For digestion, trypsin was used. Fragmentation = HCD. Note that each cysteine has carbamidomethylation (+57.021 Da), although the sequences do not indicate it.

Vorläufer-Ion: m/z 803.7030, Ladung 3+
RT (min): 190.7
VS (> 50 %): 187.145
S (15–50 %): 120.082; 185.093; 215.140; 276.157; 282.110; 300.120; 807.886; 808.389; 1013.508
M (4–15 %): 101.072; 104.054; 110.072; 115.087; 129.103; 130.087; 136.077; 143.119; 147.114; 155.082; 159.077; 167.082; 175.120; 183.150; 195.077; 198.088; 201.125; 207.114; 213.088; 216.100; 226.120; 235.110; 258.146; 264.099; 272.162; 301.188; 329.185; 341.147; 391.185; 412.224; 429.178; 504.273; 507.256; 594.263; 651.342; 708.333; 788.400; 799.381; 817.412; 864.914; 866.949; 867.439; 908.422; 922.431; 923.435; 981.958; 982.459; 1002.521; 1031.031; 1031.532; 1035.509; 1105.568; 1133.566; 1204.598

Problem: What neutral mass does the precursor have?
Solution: 2408.087 Da; that is (m/z − 1.00728) times 3.

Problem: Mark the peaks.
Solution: y1+ +K = 147.114; y2+ +E = 276.157; y3+ +N(+0.98) = 391.185; y4+ +L = 504.273; y5+ +F = 651.342; y6+ +H = 788.400; y8+ +PQ = 1013.508; y8++ = 507.256; y13++ = 807.886; y14++ +N = 864.914; y15++ +S = 908.422; y16++ +F = 981.958; b2+ +DP = 213.088; b3+ +S = 300.120; b5+ +FF = 594.263; y1-H2O+ = 129.103; y1-NH3+ = 130.087; y2-H2O+ = 258.146; y13-NH3++ = 799.381; b2-H2O+ = 195.077; b3-H2O+ = 282.110; b4-H2O+ = 429.178; a2+ = 185.093; internal-SF-CO = 207.114; internal-PQ = 226.120; internal-SF = 235.110; internal-PQD = 341.147; immonium Q = 101.072; immonium H = 110.072; immonium F = 120.082; y13++ 13C = 808.389; y16++ 13C = 982.459

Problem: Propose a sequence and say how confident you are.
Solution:
1. DPSFFSNPQDFNPQHFLN(+0.98)EK, probability 99%

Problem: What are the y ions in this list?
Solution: y1, y2, y3, y4, y5, y6, y8, y13, y14, y15 and y16.

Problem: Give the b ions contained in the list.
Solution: b2, b3 and b5.

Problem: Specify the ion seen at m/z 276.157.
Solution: You are looking at y2+ at m/z 276.157, which corresponds to the last 2 residues (EK), charge 1+.